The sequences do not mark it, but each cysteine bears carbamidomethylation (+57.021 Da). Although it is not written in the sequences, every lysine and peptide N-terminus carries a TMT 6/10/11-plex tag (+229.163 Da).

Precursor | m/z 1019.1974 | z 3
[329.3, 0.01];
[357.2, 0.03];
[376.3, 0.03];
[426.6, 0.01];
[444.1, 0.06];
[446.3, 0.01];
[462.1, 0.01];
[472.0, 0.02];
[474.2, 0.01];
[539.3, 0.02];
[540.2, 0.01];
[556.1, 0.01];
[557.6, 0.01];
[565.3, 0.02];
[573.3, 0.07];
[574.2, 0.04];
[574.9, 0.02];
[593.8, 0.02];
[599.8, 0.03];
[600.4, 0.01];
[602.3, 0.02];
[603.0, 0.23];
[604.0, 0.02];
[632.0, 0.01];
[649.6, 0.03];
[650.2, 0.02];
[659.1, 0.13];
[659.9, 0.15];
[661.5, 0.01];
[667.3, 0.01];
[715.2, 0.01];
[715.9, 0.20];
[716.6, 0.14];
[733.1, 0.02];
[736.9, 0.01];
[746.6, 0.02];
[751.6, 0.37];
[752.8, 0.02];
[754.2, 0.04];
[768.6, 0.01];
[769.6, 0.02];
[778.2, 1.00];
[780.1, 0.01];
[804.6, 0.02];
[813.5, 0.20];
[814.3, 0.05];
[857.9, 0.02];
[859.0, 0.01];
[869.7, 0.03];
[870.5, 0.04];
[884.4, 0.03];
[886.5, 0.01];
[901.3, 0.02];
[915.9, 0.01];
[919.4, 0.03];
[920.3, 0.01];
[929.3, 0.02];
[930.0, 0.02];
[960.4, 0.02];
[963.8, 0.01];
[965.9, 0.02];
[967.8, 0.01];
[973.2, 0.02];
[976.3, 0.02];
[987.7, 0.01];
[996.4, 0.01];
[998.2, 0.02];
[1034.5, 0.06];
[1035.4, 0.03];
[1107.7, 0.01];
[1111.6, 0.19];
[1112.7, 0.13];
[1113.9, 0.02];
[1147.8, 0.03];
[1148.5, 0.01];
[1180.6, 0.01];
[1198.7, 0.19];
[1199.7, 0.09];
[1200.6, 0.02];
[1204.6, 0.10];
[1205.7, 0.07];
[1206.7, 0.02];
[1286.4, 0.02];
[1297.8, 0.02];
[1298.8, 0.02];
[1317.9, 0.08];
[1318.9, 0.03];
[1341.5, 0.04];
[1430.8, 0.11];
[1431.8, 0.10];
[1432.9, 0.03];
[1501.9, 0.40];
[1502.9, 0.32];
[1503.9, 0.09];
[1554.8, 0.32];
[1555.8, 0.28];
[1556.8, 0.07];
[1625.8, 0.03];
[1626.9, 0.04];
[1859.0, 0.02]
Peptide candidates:
* MLVCGEDLGLLAPCVSPIM[Oxidation]SQYK 99%
Modified residues: oxidation on M19 | Elemental formula: C128[13C]8H225N29[15N]2O39S4 | Calculated monoisotopic mass: 3054.5668 Da | Precursor error: +1.2 ppm | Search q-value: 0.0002 | Protein match: 4-alpha-glucanotransferase (PAPYR_1866, A0ABQ8UTR8) | Location: 826-848 | Species: Paratrimastix pyriformis | Precursor neutral mass: 3054.570 Da | Residues whose order the peaks leave open: M1-V3, C4-E6, P13-V15, P17-Q21
Explained peaks:
376.3  y1
539.3  y2
573.3  b3
599.8  y8++
603.0  b9++
715.9  b11++
751.6  b12++
778.2  y11++
813.5  y12++
884.4  y5-NH3
919.4  b6
920.3  b6 iso1
973.2  b16++
1034.5  b7
1035.4  b7 iso1
1111.6  y7
1112.7  y7 iso1
1147.8  b8
1198.7  y8
1199.7  y8 iso1
1204.6  b9
1205.7  b9 iso1
1317.9  b10
1318.9  b10 iso1
1430.8  b11
1431.8  b11 iso1
1501.9  b12
1502.9  b12 iso1
1554.8  y11
1555.8  y11 iso1
1625.8  y12

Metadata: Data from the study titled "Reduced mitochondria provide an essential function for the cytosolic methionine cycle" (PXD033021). Species sampled: Paratrimastix pyriformis. Conditions of this sample: material: cells; tmt channels: differential centrifugation subcellular fractions (LOPIT). The protease here was trypsin. These are CID spectra acquired on Orbitrap Fusion. Expect fragment mass errors of up to 0.5 m/z.